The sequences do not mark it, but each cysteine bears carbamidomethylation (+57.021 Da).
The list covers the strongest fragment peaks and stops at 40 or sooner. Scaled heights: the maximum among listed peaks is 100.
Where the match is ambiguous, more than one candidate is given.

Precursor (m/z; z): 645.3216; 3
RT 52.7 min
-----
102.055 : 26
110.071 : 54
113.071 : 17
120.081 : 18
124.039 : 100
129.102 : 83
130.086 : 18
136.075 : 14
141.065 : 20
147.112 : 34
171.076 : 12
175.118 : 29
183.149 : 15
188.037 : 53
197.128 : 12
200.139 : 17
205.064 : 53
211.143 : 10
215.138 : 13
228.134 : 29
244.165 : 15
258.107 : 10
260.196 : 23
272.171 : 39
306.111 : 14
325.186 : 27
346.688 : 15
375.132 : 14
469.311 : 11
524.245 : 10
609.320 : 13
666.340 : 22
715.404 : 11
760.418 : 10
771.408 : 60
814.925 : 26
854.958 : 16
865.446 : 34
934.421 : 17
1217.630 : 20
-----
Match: GM[+15.9949]TSPINPYKDHMSVLK [probable]
Modifications: oxidation on M2
Elemental formula: C84H136N22O26S2
Mass error: -0.4 ppm
Intensity explained: 52%
Bonds covered: 7 of 16
Measured neutral mass: 1932.943 Da
Order taken from the database: G1-M2, P5-I6, P8-V15
Explained peaks: 110.071 -> imm. H, 129.102 -> y1-H2O, 130.086 -> y1-NH3, 136.075 -> imm. Y, 141.065 -> b2-CH4SO, 147.112 -> y1, 205.064 -> b2, 215.138 -> y4-NH3++, 260.196 -> y2, 306.111 -> b3, 325.186 -> PIN internal, 375.132 -> b4-H2O, 609.320 -> y10++, 666.340 -> y11++, 771.408 -> y13++, 814.925 -> y14++, 865.446 -> y15++, 1217.630 -> y10

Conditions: The sample was taken from Homo sapiens. Experimental condition: method: strong cation exchange fractionation; extract: strong cation exchange peptide fraction; fraction: SCX fraction X. Peptides were produced with trypsin as the protease. MS2 fragmentation method: HCD.